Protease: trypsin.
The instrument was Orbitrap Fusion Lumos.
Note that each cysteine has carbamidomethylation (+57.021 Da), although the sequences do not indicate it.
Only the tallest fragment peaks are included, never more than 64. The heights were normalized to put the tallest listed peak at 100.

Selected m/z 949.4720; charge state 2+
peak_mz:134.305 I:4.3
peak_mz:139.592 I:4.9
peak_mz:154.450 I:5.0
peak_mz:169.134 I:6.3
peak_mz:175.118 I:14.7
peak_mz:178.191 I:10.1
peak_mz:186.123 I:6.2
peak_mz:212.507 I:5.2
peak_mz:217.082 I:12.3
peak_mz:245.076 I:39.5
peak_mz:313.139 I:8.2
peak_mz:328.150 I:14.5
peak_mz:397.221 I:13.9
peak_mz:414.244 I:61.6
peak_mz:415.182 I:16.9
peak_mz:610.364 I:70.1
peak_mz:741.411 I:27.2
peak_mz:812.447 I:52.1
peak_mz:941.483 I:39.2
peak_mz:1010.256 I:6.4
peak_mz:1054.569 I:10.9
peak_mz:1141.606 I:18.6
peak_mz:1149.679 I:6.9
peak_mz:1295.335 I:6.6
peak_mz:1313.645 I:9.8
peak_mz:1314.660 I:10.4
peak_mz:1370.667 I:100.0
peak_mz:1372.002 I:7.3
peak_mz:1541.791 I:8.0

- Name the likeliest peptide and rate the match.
  DELGLGGDSLEAMPVPAAR [99%]

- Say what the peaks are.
  175.118 is y1+; 217.082 is a2+; 245.076 is b2+; 397.221 is y4-NH3+; 414.244 is y4+; 415.182 is b4+; 610.364 is y6+; 741.411 is y7+; 812.447 is y8+; 941.483 is y9+; 1054.569 is y10+; 1141.606 is y11+; 1313.645 is y13+; 1314.660 is y13+ 13C; 1370.667 is y14+

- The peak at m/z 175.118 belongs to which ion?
  It is y1+ at m/z 175.118: the last residue (R), charge 1+.

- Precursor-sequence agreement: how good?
  The theoretical m/z is 949.4698, which gives an error of +2.3 ppm.

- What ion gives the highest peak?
  m/z: 1370.667 | Ion: y14+ | Description: the last 14 residues (GGDSLEAMPVPAAR), charge 1+

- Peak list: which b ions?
  b2 and b4.